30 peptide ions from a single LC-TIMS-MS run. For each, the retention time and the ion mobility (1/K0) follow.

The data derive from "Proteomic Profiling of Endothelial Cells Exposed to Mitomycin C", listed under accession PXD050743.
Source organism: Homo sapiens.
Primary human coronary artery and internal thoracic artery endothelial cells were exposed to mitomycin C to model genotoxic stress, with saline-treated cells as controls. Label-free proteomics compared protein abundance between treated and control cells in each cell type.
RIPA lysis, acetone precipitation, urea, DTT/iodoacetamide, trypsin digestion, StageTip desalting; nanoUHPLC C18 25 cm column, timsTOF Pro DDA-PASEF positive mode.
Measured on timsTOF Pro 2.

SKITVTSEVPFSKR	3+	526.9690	20.3	0.853
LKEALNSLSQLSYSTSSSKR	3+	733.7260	26.6	0.977
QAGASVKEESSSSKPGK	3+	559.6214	5.6	0.825
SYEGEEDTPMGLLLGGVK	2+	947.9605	57.3	1.135
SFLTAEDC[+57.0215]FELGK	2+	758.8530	43.9	1.020
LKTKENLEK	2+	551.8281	6.1	0.885
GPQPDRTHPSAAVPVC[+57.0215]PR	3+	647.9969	13.0	0.987
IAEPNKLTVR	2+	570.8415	13.5	0.895
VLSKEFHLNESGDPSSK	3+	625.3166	16.7	0.837
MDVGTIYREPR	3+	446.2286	20.4	0.778
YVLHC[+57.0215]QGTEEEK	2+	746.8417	9.0	1.004
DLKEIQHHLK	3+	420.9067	11.3	0.710
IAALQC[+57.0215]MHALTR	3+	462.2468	27.2	0.802
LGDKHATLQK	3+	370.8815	6.3	0.737
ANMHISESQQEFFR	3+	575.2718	25.3	0.814
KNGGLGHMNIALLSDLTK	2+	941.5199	45.8	1.158
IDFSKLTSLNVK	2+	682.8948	41.7	1.016
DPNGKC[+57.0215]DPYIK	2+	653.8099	9.6	0.945
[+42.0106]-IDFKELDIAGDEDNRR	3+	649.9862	49.8	0.827
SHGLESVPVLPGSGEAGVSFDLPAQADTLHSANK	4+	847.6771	49.2	1.067
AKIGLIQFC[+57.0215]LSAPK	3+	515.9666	46.8	0.841
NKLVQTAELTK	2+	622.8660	14.3	0.927
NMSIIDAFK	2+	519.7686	42.8	0.844
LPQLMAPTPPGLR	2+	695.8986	44.2	0.964
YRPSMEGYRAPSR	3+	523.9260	11.4	0.853
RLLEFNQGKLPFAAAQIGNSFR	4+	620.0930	50.4	0.945
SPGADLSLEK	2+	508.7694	17.1	0.844
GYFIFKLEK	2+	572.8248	39.6	0.909
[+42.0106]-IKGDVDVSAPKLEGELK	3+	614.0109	42.6	0.854
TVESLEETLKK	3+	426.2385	19.9	0.738